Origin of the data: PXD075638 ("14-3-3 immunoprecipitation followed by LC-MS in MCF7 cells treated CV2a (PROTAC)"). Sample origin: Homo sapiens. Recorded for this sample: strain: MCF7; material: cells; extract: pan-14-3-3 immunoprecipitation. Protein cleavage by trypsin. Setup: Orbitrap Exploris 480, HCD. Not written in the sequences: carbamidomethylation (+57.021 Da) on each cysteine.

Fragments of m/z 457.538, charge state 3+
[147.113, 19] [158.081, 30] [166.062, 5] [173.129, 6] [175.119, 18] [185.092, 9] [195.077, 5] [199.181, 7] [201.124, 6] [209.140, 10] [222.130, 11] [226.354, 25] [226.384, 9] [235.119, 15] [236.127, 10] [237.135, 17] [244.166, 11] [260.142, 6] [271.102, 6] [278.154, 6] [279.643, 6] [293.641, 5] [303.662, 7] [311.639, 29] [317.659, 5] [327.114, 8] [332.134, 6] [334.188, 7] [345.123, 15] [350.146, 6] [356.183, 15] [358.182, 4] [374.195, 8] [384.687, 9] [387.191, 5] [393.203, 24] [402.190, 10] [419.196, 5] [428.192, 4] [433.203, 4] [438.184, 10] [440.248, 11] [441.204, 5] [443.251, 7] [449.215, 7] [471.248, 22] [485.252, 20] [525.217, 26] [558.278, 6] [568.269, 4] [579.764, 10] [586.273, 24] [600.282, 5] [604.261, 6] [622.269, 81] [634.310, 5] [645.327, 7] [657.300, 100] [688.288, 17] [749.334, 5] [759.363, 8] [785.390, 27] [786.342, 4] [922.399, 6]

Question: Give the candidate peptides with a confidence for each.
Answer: {"DPHVHYPSCMK": 0.99}

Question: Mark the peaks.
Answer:
147.113: y1
185.092: a2
195.077: b2-H2O
260.142: y2-H2O
278.154: y2
293.641: b5²⁺
311.639: y5²⁺
327.114: int PSC-H2O
332.134: b3-H2O
334.188: int PHV
345.123: int PSC
350.146: b3
374.195: int HVH
419.196: y10³⁺
438.184: y3
449.215: b4
471.248: int PHVH
525.217: y4
558.278: a5
568.269: b5-H2O
579.764: y9²⁺
586.273: b5
604.261: y5-H2O
622.269: y5
634.310: int PHVHY
749.334: b6
922.399: y7